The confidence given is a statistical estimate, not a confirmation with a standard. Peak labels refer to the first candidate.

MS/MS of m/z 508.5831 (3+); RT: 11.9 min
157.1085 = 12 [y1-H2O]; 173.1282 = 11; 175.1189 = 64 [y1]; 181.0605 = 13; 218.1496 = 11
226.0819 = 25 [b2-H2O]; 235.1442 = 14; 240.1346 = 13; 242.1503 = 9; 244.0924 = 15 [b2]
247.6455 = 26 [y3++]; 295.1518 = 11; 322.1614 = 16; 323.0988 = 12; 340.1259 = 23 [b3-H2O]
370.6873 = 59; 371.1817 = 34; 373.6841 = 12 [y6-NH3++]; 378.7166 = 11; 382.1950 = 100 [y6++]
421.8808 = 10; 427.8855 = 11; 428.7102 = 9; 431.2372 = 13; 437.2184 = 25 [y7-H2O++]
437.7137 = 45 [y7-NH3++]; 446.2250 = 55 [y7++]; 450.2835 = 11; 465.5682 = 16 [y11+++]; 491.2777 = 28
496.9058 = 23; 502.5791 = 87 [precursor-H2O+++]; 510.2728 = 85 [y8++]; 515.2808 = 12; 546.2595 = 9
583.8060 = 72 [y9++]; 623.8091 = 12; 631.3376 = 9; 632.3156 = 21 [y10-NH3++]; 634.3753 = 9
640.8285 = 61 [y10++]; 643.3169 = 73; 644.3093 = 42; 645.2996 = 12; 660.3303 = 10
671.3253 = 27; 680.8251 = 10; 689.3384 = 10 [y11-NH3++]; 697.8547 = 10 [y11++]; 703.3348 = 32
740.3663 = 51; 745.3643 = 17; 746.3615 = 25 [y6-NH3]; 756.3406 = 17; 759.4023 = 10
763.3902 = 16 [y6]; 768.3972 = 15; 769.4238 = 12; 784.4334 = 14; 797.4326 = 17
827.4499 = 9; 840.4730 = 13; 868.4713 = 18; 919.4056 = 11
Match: ENNFKQPGDRYR
Estimated confidence: confident, 99%
Molecular formula: C65H98N22O21 | Monoisotopic mass: 1522.7277 Da | Mass error: -0.1 ppm | Backbone bonds with an ion: 8 of 11 | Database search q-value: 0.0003 | Observed mass: 1522.727 Da | Order not fixed by the main ion series: P7-D9, R10-Y11

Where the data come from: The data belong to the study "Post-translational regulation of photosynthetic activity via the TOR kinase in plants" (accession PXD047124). The sample was obtained from Nicotiana benthamiana. Experimental condition: material: leaf; treatment: vehicle (DMSO). Digest: trypsin. Peptides were fragmented with HCD and the spectra were recorded on Q Exactive.